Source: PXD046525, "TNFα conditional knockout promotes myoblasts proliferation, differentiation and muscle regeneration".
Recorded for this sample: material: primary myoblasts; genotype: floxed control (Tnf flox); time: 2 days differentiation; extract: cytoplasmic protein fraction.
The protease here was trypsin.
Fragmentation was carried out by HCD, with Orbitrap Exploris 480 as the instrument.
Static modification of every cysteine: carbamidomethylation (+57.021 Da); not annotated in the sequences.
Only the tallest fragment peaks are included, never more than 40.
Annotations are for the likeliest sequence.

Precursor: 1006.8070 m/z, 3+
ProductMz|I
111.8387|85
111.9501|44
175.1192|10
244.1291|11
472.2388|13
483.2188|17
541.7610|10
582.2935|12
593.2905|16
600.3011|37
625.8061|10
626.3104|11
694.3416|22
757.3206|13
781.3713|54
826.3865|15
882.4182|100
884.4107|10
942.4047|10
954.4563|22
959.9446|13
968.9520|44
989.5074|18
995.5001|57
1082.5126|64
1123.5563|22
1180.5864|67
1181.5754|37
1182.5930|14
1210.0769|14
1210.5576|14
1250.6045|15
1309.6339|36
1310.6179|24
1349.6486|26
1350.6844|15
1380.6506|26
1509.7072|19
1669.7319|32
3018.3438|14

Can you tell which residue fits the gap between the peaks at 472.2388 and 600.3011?
Subtraction gives 128.0623, which matches the residue mass of glutamine (Q) (128.0586).

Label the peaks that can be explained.
175.1192	y1 +R
593.2905	y5
694.3416	y6 +T
781.3713	y7 +S
882.4182	y8 +T
995.5001	y9 +L
1123.5563	y10 +Q
1180.5864	y11 +G
1309.6339	y12 +E
1380.6506	y13 +A
1669.7319	y15 +CE
968.9520	y18 2+ +PAV
472.2388	b4
600.3011	b5 +Q
826.3865	b7 +PE
954.4563	b8 +Q
1082.5126	b9 +Q
541.7610	b9 2+
1250.6045	b11 +PA
625.8061	b11 2+
1509.7072	b13 +VC
959.9446	y18-H2O 2+
582.2935	b5-H2O
244.1291	int DK
483.2188	int QPEQ
626.3104	b11 2+ 13C

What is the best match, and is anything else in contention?
- VEDKQPEQQPAVCEAEGQLTSTSETTR | very high

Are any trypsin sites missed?
The missed-cleavage count is 1, with no cut after K4.

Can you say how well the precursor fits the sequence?
That is an error of +3.6 ppm, since the calculated m/z is 1006.8034.